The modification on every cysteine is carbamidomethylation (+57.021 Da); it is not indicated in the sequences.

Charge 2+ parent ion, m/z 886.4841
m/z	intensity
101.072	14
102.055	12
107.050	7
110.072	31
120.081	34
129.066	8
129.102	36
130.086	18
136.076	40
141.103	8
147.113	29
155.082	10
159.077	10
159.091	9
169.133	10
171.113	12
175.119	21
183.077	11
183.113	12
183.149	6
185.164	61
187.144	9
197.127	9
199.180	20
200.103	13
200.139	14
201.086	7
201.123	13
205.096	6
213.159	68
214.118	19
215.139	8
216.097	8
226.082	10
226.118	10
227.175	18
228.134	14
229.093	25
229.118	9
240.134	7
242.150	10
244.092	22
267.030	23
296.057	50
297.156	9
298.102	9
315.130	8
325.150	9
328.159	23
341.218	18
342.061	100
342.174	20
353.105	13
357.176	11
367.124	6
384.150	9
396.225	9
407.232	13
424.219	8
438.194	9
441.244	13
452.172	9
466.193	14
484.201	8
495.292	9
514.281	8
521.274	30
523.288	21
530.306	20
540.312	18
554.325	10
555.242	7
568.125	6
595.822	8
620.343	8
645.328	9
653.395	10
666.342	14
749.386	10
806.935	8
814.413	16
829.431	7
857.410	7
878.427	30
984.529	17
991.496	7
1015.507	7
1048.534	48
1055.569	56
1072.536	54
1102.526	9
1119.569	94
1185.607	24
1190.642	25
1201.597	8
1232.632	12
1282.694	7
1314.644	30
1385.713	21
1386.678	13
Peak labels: Imm-E = 102.055, y1-H2O = 129.102, y1-NH3 = 130.086, y1 = 147.113, a2 = 185.164, b2 = 213.159, internal IAG = 242.150, internal VNN = 328.159, internal NNI = 342.174, y3 = 407.232, internal VNNI = 441.244, y4 = 521.274, b5-NH3 = 523.288, b5 = 540.312, y5 = 620.343, b6 = 653.395, y6 = 749.386, y7 = 878.427, y9-CH4SO = 984.529, y9 = 1048.534, y10-CH4SO = 1055.569, y10 = 1119.569, y12-CH4SO = 1282.694
Call: LVVNNIAGIEEVNM[+15.9949]IK - 99%
Modifications: oxidation on M14
Monoisotopic mass: 1770.9550 Da
Precursor mass error: -0.7 ppm
Bonds covered: 10 of 15
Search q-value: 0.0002
Source protein: Transcription factor BTF3 homolog 4 (btf3l4, Q6PC91)
Location: 46-61
Taxon: Danio rerio
Observed mass: 1770.954 Da
Order taken from the database: L1-V2, V3-N5, G8-I9, M14-I15

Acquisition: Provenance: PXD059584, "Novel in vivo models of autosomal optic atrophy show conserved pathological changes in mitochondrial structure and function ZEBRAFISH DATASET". Sample: Danio rerio. Recorded for this sample: material: larval heads. The digest was prepared with trypsin. The experiment used Q Exactive as its mass spectrometer. The software merged each recognised isotope cluster into one peak at charge 1.